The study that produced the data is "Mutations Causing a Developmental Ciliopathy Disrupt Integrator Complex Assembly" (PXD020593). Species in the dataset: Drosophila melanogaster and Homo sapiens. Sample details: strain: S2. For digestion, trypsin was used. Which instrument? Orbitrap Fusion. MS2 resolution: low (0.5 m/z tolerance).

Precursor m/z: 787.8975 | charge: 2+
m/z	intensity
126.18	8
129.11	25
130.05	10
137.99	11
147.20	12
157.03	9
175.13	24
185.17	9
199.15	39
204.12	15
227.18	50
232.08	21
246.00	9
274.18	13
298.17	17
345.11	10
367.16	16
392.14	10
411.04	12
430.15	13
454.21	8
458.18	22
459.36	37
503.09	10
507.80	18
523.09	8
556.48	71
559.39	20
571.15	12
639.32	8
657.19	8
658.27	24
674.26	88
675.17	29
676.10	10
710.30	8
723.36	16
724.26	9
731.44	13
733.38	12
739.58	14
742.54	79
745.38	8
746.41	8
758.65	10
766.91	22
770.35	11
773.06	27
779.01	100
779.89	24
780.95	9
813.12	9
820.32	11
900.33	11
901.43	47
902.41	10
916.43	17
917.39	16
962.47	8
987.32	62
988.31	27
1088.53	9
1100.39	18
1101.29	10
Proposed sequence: ILAC[+57.0215]ISSRPGQC[+57.0215]GR
Confidence in the match: high, 99%
Modified residues: carbamidomethylation on C4 and carbamidomethylation on C12 | Formula: C63H111N23O20S2 | Backbone bonds with an ion: 11 of 13 | Source protein: Small ribosomal subunit protein eS8 (RpS8, Q8MLY8) | Position in protein: 173-186 | Protein's organism: Drosophila melanogaster | Neutral mass: 1573.780 Da | Residues whose order the peaks leave open: P9-Q11
Labelled peaks: 175.13 [y_1 +R]; 232.08 [y_2 +G]; 392.14 [y_3 +C[+57.0215]]; 674.26 [y_6 +PGQ]; 917.39 [y_8 +SR]; 459.36 [y_8 2+]; 559.39 [y_10 2+ +IS]; 639.32 [y_11 2+ +C[+57.0215]]; 731.44 [y_13 2+ +LA]; 227.18 [b_2 +IL]; 298.17 [b_3 +A]; 458.18 [b_4 +C[+57.0215]]; 571.15 [b_5 +I]; 658.27 [b_6 +S]; 745.38 [b_7 +S]; 901.43 [b_8 +R]; 157.03 [y_1-H2O]; 657.19 [y_6-NH3]; 900.33 [y_8-NH3]; 199.15 [a_2]; 430.15 [a_4]; 779.01 [precursor-H2O 2+]; 675.17 [y_6 isotope]; 902.41 [b_8 isotope]